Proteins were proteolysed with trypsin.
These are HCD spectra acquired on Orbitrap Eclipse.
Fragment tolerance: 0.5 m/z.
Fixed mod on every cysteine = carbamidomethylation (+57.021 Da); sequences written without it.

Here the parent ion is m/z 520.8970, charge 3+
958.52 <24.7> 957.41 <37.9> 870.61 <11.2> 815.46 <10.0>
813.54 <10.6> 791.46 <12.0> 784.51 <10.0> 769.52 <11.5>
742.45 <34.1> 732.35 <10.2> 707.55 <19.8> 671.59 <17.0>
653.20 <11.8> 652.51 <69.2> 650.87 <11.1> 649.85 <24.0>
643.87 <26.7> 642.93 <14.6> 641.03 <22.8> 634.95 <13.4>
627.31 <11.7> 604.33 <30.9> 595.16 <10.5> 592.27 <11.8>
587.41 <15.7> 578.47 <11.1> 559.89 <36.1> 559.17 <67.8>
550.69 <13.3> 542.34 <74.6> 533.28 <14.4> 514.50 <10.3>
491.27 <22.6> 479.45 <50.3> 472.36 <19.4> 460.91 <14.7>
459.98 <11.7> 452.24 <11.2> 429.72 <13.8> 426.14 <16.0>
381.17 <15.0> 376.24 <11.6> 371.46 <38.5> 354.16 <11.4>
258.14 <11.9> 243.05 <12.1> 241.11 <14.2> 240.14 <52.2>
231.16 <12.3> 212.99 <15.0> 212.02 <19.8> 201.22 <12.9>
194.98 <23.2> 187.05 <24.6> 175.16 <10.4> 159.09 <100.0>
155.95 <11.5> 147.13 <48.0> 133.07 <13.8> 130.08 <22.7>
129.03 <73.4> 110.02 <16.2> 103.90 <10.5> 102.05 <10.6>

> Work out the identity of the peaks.
147.13 (y1 +K); 376.24 (y3 +TQ); 491.27 (y4 +D); 604.33 (y5 +L); 371.46 (y6++ +H); 559.17 (y9++ +CSE); 652.51 (y10++ +W); 258.14 (b2 +EQ); 129.03 (y1-H2O); 240.14 (b2-H2O); 634.95 (b10-H2O++); 102.05 (a1); 479.45 (y8++ or b7++); 957.41 (b7 or y8); 110.02 (imm H); 159.09 (imm W)

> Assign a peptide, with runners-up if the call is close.
EQWCSEHLDTQK, very strong

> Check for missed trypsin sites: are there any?
Missed cleavages: none.

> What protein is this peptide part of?
Kinesin-like protein KIF20A (KIF20A, O95235), residues 604 to 615.

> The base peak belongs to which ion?
m/z 159.09 is due to imm W, that is, the immonium ion of tryptophan.